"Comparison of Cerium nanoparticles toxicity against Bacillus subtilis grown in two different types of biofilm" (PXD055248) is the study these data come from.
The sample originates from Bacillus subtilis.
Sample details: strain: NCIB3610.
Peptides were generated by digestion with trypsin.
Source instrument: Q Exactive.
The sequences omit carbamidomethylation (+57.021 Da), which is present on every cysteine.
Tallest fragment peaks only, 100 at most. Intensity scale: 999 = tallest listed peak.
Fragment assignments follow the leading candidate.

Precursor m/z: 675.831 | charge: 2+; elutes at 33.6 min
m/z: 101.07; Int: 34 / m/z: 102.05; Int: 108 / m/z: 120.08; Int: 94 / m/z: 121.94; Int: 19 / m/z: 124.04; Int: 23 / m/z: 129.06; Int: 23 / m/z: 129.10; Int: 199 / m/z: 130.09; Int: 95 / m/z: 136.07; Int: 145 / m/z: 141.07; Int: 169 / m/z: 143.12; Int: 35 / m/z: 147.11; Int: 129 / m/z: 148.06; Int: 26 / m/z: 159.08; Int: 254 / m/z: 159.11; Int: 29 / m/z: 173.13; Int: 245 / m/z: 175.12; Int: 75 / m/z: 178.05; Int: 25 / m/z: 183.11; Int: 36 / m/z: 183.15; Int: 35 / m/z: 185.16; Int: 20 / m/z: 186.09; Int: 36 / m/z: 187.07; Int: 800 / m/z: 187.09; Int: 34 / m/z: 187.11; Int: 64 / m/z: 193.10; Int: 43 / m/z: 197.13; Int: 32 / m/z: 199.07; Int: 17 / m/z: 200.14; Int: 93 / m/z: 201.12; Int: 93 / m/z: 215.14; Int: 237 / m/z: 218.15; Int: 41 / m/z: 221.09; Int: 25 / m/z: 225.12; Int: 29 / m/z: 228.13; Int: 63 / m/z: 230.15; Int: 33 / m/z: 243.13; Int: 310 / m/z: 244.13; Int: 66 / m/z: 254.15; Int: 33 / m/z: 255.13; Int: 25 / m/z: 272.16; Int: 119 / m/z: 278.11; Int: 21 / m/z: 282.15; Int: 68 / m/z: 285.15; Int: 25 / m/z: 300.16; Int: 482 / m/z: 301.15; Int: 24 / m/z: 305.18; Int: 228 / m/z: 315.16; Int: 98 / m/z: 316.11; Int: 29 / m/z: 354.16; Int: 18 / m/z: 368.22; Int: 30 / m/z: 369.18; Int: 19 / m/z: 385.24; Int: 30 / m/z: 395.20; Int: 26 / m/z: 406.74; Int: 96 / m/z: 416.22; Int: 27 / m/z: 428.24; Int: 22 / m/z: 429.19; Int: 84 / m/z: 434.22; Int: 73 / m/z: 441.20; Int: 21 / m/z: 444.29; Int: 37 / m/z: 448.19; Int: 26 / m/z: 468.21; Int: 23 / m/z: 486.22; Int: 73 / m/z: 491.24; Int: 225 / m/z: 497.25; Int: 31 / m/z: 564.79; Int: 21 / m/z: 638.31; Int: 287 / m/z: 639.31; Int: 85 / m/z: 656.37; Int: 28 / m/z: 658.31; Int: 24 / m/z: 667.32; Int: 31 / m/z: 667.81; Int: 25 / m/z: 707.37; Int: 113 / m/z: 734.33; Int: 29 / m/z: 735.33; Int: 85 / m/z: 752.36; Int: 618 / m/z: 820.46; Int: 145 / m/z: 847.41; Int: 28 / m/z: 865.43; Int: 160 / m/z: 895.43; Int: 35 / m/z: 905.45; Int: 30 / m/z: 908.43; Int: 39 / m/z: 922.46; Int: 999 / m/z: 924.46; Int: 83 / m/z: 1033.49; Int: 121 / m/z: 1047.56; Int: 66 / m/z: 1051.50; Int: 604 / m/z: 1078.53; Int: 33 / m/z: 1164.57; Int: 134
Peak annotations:
m/z 102.05: immonium E
m/z 120.08: immonium F
m/z 129.10: y1-H2O+
m/z 130.09: y1-NH3+
m/z 147.11: y1+
m/z 159.08: a2+
m/z 187.07: b2+
m/z 200.14: y2-H2O+
m/z 201.12: y2-NH3+
m/z 215.14: internal EL-CO
m/z 218.15: y2+
m/z 225.12: internal EL-H2O
m/z 228.13: internal IN
m/z 243.13: internal EL
m/z 272.16: a3+
m/z 282.15: b3-H2O+
m/z 285.15: internal GIN
m/z 300.16: b3+
m/z 305.18: y3+
m/z 429.19: b4+
m/z 434.22: y4+
m/z 468.21: b5-H2O+
m/z 486.22: b5+
m/z 491.24: y5+
m/z 638.31: y6+
m/z 667.32: precursor-NH3++
m/z 735.33: y7-NH3+
m/z 752.36: y7+
m/z 865.43: y8+
m/z 922.46: y9+
m/z 1033.49: y10-H2O+
m/z 1051.50: y10+
m/z 1164.57: y11+
Top hit: GELEGINFGESAK
ID confidence: secure, 99%
Could also be: none
Modified residues: none
Chemical formula: C58H91N15O22
Cleavages seen: 11 of 12
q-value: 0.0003
Protein match: 2,3,4,5-tetrahydropyridine-2,6-dicarboxylate N-acetyltransferase (dapH, O34981)
Location: 28-40
Species: Bacillus subtilis
Measured neutral mass: 1349.647 Da
Residues the ladder does not order: G1-E2